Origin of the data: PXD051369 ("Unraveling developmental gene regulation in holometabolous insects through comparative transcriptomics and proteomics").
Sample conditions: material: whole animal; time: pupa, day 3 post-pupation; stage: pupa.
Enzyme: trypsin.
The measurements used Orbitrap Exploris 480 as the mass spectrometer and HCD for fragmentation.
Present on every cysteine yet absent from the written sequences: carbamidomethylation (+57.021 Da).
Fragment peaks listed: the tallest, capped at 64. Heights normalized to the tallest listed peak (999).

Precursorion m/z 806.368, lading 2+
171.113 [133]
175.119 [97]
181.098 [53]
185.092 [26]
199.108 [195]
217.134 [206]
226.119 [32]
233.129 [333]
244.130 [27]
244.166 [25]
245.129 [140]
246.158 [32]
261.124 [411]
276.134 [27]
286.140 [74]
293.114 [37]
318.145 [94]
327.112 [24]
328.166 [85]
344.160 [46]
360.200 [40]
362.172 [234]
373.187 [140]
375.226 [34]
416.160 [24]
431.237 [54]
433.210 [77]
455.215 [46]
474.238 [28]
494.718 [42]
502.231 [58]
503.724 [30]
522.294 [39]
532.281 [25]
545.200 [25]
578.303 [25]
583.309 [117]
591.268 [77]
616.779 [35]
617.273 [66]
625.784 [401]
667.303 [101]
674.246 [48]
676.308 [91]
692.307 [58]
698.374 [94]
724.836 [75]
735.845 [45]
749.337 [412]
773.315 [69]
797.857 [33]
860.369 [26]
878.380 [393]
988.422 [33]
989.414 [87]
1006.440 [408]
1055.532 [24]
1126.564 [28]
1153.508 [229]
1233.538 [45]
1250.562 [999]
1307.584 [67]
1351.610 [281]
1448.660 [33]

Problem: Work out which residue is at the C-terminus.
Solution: Arginine (R).

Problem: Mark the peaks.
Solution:
| m/z | ion |
|---|---|
| 171.11 | internal PT-CO |
| 175.12 | y1 |
| 181.10 | internal PT-H2O |
| 199.11 | internal PT |
| 217.13 | internal PF-CO |
| 233.13 | a2 |
| 245.13 | internal PF |
| 246.16 | y2 |
| 261.12 | b2 |
| 276.13 | internal FQ |
| 344.16 | b3-H2O |
| 360.20 | y3 |
| 362.17 | b3 |
| 373.19 | internal PFQ |
| 431.24 | y4 |
| 474.24 | internal TPFQ |
| 494.72 | y9-H2O++ |
| 502.23 | internal PFQE |
| 503.72 | y9++ |
| 591.27 | y5 |
| 616.78 | y11-H2O++ |
| 617.27 | y11-NH3++ |
| 625.78 | y11++ |
| 667.30 | y12-H2O++ |
| 676.31 | y12++ |
| 724.84 | y13++ |
| 749.34 | y7 |
| 797.86 | prec-NH3++ |
| 860.37 | y8-H2O |
| 878.38 | y8 |
| 988.42 | y9-H2O |
| 989.41 | y9-NH3 |
| 1006.44 | y9 |
| 1153.51 | y10 |
| 1233.54 | y11-NH3 |
| 1250.56 | y11 |
| 1351.61 | y12 |
| 1448.66 | y13 |

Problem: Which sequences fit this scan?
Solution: YPTPFQEGTCANAR 99%